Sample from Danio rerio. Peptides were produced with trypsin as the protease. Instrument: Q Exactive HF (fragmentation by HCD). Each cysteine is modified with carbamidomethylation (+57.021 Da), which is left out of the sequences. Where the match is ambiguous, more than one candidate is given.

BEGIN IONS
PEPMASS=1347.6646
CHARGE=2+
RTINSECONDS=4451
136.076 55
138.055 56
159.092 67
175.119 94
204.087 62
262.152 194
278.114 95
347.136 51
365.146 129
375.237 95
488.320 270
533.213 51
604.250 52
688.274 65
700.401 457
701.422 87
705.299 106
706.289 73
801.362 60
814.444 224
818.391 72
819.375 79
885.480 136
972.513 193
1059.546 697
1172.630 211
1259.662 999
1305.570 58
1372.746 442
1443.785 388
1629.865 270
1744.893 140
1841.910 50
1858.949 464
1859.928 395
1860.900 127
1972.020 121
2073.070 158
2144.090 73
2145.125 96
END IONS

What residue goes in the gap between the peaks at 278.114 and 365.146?
A gap of 87.032 fits serine (S), residue mass 87.032.

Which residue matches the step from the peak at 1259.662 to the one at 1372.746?
Here the gap is 113.084, a match for leucine or isoleucine (L/I) with its residue mass of 113.084.

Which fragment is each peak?
175.119	y1+ +R
262.152	y2+ +S
375.237	y3+ +I
488.320	y4+ +L
700.401	y6+ +PD
814.444	y7+ +N
885.480	y8+ +A
972.513	y9+ +S
1059.546	y10+ +S
1172.630	y11+ +I
1259.662	y12+ +S
1372.746	y13+ +I
1443.785	y14+ +A
1629.865	y15+ +W
1744.893	y16+ +D
1858.949	y17+ +N
1972.020	y18+ +I
2073.070	y19+ +T
2144.090	y20+ +A
278.114	b2+ +YN
365.146	b3+ +S
1841.910	y17-NH3+
347.136	b3-H2O+
533.213	b4-H2O+
604.250	b5-H2O+
705.299	b6-H2O+
706.289	b6-NH3+
818.391	b7-H2O+
819.375	b7-NH3+
136.076	imm Y
159.092	imm W

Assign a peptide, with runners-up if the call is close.
YNSWATINDWAISISSANPDLISR [99%]